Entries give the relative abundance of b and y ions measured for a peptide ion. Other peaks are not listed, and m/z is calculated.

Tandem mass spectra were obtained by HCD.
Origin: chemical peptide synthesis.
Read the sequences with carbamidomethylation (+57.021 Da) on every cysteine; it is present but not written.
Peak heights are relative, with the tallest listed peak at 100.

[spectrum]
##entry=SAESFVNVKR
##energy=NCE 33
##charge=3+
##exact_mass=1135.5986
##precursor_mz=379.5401
# m/z	INTENSITY	annotation
159.076	24.0	b2+
175.119	61.0	y1+
258.666	7.0	y4++
303.214	16.0	y2+
308.200	11.0	y5++
381.735	7.0	y6++
402.282	20.0	y3+
425.251	15.0	y7++
516.325	100.0	y4+
615.394	71.0	y5+
762.462	22.0	y6+
849.494	19.0	y7+

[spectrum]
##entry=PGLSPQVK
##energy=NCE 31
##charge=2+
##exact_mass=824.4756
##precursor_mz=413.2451
# m/z	INTENSITY	annotation
147.113	26.0	y1+
155.081	50.0	b2+
246.181	14.0	y2+
268.166	11.0	b3+
355.198	18.0	b4+
374.240	4.0	y3+
452.250	4.0	b5+
471.293	60.0	y4+
558.325	39.0	y5+
580.309	11.0	b6+
671.409	21.0	y6+
679.377	3.0	b7+
728.430	100.0	y7+

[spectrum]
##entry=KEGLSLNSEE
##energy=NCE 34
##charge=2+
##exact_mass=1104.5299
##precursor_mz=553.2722
# m/z	INTENSITY	annotation
148.060	100.0	y1+
258.145	13.0	b2+
277.103	9.0	y2+
315.166	8.0	b3+
364.135	7.0	y3+
371.708	2.0	b7++
415.224	10.0	b8++
428.250	16.0	b4+
478.178	3.0	y4+
515.282	15.0	b5+
628.366	24.0	b6+
742.409	22.0	b7+
829.441	16.0	b8+
958.484	11.0	b9+

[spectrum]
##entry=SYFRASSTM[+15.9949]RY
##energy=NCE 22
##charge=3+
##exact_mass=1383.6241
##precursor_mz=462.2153
# m/z	INTENSITY	annotation
182.081	6.0	y1+
251.103	8.0	b2+
356.674	1.0	b6++
485.218	3.0	y3+
494.237	3.0	y8++
567.772	100.0	y9++
586.265	3.0	y4+
625.309	2.0	b5+
649.303	10.0	y10++
673.297	3.0	y5+
712.341	2.0	b6+

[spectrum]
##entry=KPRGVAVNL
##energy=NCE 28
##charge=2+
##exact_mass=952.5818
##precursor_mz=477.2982
# m/z	INTENSITY	annotation
132.102	15.0	y1+
226.155	1.0	b2+
246.145	50.0	y2+
305.195	7.0	b6++
345.213	3.0	y3+
354.729	38.0	b7++
382.256	3.0	b3+
411.751	100.0	b8++
413.251	1.0	y8++
538.346	8.0	b5+
609.383	23.0	b6+
708.452	83.0	b7+
728.441	3.0	y7+
822.494	25.0	b8+
825.494	18.0	y8+

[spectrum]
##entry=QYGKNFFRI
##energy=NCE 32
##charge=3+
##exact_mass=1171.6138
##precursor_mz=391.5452
# m/z	INTENSITY	annotation
132.102	5.0	y1+
218.139	1.0	y3++
288.203	34.0	y2+
291.674	2.0	y4++
412.742	5.0	y6++
435.271	100.0	y3+
441.253	7.0	y7++
477.246	2.0	b4+
521.267	3.0	b8++
522.785	2.0	y8++
582.340	74.0	y4+
696.383	71.0	y5+
824.478	2.0	y6+
881.499	7.0	y7+

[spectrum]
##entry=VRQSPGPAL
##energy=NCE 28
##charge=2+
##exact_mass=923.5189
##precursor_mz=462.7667
# m/z	INTENSITY	annotation
132.102	11.0	y1+
256.177	4.0	b2+
300.192	15.0	y3+
313.174	8.0	b6++
357.213	2.0	y4+
361.701	27.0	b7++
384.235	3.0	b3+
397.219	35.0	b8++
454.266	16.0	y5+
471.267	18.0	b4+
568.320	1.0	b5+
625.342	100.0	b6+
793.432	33.0	b8+
825.458	2.0	y8+

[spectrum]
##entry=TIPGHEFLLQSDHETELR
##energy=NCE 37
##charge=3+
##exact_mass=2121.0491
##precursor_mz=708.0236
# m/z	INTENSITY	annotation
175.119	56.0	y1+
215.139	20.0	b2+
288.203	91.0	y2+
392.701	34.0	y6++
493.731	20.0	y8++
518.293	52.0	y4+
557.760	7.0	y9++
614.302	39.0	y10++
647.336	62.0	y5+
670.844	23.0	y11++
744.378	27.0	y12++
784.395	100.0	y6+
808.899	32.0	y13++
877.429	16.0	y14++
899.422	32.0	y7+
905.940	16.0	y15++
954.466	16.0	y16++
986.454	88.0	y8+
1114.512	70.0	y9+
1227.596	61.0	y10+
1340.680	27.0	y11+
1487.749	20.0	y12+
1616.792	7.0	y13+